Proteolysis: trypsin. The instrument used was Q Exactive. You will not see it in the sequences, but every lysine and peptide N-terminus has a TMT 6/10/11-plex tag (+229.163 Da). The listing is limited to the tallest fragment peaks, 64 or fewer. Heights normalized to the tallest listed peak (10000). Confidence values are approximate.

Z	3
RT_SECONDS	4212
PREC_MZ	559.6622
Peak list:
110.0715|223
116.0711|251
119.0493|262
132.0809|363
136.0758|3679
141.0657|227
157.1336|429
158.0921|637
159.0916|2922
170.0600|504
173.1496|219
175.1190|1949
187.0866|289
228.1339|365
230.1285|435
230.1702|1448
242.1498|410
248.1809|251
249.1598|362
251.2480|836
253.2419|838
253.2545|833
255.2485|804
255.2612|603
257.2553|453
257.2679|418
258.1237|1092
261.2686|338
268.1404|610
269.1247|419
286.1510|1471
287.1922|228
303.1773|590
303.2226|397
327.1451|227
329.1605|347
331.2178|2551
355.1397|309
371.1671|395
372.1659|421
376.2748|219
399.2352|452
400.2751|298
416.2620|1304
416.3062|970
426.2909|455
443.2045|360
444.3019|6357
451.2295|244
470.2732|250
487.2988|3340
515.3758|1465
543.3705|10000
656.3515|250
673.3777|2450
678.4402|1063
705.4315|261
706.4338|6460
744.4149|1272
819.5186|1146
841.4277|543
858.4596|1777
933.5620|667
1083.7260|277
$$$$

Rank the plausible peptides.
{"TLVYINAWAIQR": "99%"}

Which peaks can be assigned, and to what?
y1 at 175.1190 | y2 at 303.1773 | y3 at 416.2620 | y4 at 487.2988 | y5 at 673.3777 | y6 at 744.4149 | y7 at 858.4596 | b1 at 331.2178 | b2 at 444.3019 | b3 at 543.3705 | b4 at 706.4338 | b5 at 819.5186 | b6 at 933.5620 | y1-NH3 at 158.0921 | y2-NH3 at 286.1510 | y3-NH3 at 399.2352 | y4-NH3 at 470.2732 | y5-NH3 at 656.3515 | y7-NH3 at 841.4277 | b2-H2O at 426.2909 | a1 at 303.2226 | a2 at 416.3062 | a3 at 515.3758 | a4 at 678.4402 | internal IN at 228.1339 | internal AW-CO at 230.1285 | internal IQ at 242.1498 | internal AW at 258.1237 | internal AWA at 329.1605 | internal NAW at 372.1659 | internal NAWA at 443.2045 | imm. Y at 136.0758 | imm. W at 159.0916 | intact tag at 230.1702

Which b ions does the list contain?
b1, b2, b3, b4, b5 and b6.